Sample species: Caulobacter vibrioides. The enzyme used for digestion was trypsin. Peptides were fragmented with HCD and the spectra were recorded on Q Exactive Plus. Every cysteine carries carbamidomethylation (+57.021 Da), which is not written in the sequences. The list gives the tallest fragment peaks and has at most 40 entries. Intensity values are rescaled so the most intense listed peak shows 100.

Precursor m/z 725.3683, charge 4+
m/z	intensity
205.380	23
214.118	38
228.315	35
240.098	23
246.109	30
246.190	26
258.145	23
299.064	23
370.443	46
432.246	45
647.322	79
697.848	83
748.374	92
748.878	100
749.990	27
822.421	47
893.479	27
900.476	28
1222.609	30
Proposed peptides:
1) AAAENLKTTVEQFTTASNQAFKDGVEK - very likely, 90%
Mods: none | Chemical formula: C125H200N34O45 | Calculated mass: 2897.4407 Da | Precursor error: +1.2 ppm | Explained intensity: 72% | Backbone bonds with an ion: 9 of 26 | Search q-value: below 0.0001 | Organism: Caulobacter vibrioides | Observed mass: 2897.444 Da
Peak assignments: 214.118 b3; 258.145 y2-H2O; 432.246 y4; 647.322 y12++; 697.848 y13++; 748.374 y14++; 748.878 y14++ isotope; 822.421 y7; 893.479 y8; 900.476 b9; 1222.609 y11